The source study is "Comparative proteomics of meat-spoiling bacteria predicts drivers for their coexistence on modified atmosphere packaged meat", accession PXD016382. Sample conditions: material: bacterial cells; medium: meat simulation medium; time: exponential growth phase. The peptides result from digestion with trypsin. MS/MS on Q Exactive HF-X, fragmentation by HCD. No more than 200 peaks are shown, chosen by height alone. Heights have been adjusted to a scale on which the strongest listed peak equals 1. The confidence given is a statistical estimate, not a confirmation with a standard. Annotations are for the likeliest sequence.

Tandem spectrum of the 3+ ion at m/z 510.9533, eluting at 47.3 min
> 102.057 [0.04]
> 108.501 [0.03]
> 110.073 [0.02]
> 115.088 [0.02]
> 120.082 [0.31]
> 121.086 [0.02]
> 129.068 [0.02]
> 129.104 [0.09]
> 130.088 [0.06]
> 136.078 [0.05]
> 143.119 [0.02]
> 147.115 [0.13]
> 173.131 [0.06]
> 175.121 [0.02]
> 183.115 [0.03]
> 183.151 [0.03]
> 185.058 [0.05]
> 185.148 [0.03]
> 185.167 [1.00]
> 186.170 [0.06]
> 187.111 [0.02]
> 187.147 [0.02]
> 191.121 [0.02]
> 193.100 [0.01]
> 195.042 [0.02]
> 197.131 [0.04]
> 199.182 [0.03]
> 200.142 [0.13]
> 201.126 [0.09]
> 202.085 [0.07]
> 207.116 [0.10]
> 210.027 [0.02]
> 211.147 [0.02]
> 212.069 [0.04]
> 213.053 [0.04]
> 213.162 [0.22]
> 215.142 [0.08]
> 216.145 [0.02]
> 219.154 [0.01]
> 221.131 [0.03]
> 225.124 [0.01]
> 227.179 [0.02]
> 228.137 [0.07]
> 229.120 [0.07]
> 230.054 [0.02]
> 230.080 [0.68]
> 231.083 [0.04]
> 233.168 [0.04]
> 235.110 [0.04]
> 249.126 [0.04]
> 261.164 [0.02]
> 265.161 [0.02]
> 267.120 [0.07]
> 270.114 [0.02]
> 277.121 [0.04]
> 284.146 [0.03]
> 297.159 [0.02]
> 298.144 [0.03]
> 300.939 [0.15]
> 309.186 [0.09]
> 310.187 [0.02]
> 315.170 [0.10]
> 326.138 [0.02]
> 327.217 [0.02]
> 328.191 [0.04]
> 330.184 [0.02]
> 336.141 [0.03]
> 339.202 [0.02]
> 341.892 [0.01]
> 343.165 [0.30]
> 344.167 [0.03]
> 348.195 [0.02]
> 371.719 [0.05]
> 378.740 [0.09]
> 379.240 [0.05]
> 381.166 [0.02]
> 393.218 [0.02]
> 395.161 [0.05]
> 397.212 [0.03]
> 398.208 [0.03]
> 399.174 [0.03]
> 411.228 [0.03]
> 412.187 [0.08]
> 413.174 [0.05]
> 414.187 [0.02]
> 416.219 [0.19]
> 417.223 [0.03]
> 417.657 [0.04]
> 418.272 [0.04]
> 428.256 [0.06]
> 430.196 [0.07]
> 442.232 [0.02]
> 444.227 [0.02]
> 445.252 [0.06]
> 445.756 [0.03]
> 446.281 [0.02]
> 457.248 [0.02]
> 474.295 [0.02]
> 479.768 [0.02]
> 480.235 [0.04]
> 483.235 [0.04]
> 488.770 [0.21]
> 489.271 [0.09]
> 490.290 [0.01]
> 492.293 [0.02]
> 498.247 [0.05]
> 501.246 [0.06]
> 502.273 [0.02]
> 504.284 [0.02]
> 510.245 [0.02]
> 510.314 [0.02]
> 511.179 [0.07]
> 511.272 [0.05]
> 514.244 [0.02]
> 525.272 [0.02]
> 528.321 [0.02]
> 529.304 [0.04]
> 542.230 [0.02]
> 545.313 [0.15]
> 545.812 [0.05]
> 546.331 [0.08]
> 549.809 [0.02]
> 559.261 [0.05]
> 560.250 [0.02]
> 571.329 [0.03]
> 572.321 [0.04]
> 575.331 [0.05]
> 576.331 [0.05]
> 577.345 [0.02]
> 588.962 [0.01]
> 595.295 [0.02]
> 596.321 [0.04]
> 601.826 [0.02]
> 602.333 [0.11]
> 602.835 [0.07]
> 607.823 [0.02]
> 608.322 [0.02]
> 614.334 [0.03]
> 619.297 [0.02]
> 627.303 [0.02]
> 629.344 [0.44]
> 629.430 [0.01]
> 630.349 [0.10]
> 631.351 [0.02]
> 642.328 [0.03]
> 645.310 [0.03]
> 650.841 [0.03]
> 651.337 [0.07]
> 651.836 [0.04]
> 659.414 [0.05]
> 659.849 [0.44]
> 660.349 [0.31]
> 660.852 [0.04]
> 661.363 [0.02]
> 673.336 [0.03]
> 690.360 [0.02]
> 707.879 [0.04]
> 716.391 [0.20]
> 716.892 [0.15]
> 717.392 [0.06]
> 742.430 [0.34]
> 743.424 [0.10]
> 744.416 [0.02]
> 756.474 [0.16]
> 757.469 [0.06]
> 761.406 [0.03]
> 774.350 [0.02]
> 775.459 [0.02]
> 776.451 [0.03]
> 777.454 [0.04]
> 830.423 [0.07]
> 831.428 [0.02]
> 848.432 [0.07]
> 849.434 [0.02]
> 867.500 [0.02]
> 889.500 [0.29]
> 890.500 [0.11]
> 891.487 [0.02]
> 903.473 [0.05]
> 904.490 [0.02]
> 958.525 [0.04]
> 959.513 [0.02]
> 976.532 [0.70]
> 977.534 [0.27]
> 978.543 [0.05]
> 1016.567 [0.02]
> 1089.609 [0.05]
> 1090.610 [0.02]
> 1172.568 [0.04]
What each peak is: y1 147.115, y4 416.219, y5 572.321, y6 629.344, y7 742.430, y7++ 371.719, y8 889.500, y8++ 445.252, y9 976.532, y9++ 488.770, y10 1089.609, y10++ 545.313, y11++ 602.333, y12++ 659.849, y13++ 716.391, b2 213.162, b3 328.191, b4 442.232, y1-H2O 129.104, y1-NH3 130.088, y4-H2O 398.208, y9-H2O 958.525, y9-H2O++ 479.768, y12-H2O++ 650.841, y12-NH3++ 651.337, y13-NH3++ 707.879, b10-NH3++ 549.809, a2 185.167, internal IS-CO 173.131, internal IS-H2O 183.115, internal NI-CO 200.142, internal IS 201.126, internal DN-CO 202.085, internal SF-CO 207.116, internal NI 228.137, internal LD 229.120, internal DN 230.080, internal FI-CO 233.168, internal SF 235.110, internal FI 261.164, internal PGD 270.114, internal NIS-H2O 297.159, internal NIS 315.170, internal IGR 327.217, internal ISF-H2O 330.184, internal LDN 343.165, internal ISF 348.195, internal DNIS 430.196, immonium F 120.082, immonium F isotope 121.086, a2 isotope 186.170, internal DN isotope 231.083, internal LDN isotope 344.167, y4 isotope 417.223, y8++ isotope 445.756, y9++ isotope 489.271, y10++ isotope 545.812, y11++ isotope 602.835, y6 isotope 630.349, y6 2nd isotope 631.351, y12-NH3++ isotope 651.836, y12++ isotope 660.349, y12++ 2nd isotope 660.852, y13++ isotope 716.892, y13++ 2nd isotope 717.392, y8 isotope 890.500, y9 isotope 977.534, y9 2nd isotope 978.543, y10 isotope 1090.610
Peptide call: VLDNISFIGRPGDK (99%)
Modifications: none; Molecular formula: C68H111N19O21; Theoretical neutral mass: 1529.8202 Da; Share of listed intensity explained: 68%; Bonds covered: 11 of 13; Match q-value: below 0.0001; Species: Leuconostoc gelidum